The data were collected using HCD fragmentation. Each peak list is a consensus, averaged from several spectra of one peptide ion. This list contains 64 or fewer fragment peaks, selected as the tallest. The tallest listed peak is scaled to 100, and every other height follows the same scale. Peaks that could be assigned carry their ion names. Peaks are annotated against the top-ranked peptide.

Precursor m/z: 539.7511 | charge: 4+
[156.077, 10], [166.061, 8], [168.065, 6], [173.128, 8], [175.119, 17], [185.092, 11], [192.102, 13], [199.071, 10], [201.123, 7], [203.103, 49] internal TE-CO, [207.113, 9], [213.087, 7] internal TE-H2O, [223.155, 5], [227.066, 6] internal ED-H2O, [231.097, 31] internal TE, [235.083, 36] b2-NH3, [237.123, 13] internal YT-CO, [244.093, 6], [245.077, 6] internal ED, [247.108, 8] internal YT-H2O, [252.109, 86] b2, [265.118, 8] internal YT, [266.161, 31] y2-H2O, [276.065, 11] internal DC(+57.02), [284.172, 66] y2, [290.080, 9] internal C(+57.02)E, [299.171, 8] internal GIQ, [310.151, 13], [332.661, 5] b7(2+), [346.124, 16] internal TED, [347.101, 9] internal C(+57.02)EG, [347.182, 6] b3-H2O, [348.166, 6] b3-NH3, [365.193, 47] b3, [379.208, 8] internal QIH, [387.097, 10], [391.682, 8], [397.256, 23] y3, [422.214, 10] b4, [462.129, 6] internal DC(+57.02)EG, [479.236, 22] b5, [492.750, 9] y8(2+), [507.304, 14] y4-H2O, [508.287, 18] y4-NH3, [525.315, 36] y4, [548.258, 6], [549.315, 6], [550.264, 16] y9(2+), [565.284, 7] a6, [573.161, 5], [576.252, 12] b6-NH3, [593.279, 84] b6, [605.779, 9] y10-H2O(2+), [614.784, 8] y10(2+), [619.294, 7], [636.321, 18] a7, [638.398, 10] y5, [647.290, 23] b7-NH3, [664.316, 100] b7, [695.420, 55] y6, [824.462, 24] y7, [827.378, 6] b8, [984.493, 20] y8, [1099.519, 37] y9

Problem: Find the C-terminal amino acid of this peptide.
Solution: Lysine [K].

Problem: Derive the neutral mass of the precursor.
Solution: Taking the proton mass 1.00728 off the m/z and then multiplying by 4 gives 2154.975 Da.

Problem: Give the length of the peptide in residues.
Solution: Length: 19 residues.

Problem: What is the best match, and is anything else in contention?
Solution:
* NHIGGNAYTEDC(+57.02)EGIQIHK: near certain